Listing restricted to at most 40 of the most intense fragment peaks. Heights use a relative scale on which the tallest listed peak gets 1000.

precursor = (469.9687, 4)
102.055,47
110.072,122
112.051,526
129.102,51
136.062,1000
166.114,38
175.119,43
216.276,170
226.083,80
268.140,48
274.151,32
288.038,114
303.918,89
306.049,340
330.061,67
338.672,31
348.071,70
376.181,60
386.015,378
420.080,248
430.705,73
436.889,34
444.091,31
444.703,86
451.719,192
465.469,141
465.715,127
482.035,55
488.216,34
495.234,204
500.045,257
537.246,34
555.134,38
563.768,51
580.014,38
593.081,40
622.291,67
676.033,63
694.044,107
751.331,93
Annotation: y1 +R = 175.119, y2^2 +R = 166.114, y4^2 +SE = 274.151, y5^2 +E = 338.672, y7^2 +PE = 451.719, y8^2 +S = 495.234, y9^2 +H = 563.768, y9^3 = 376.181, y13^3 = 537.246, b2 +(pyro)-QR = 268.140, b5 +PQE = 622.291, b6 +E = 751.331, b7^2 +H = 444.703, b8^2 +S = 488.216, p-H2O^4 = 465.469, p-NH3^4 = 465.715, imm(E) = 102.055, imm(H) = 110.072
Peptide: (pyro)-QRPQEEHSPEESERR - 0.99
Modifications: cyclisation to pyroglutamate on the N-terminus
Calculated mass: 1875.8460 Da
Precursor mass error: -0.1 ppm
Bond coverage: 9 of 14
Species: Mus musculus
Measured neutral mass: 1875.846 Da
Stretches of unproven order: Q1-R2, P3-E5, P9-E10, S12-E13

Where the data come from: Taxonomy: Mus musculus. Experimental condition: genotype: wild type; health: healthy. Proteins were digested with trypsin. MS/MS on Q Exactive HF-X, fragmentation by HCD.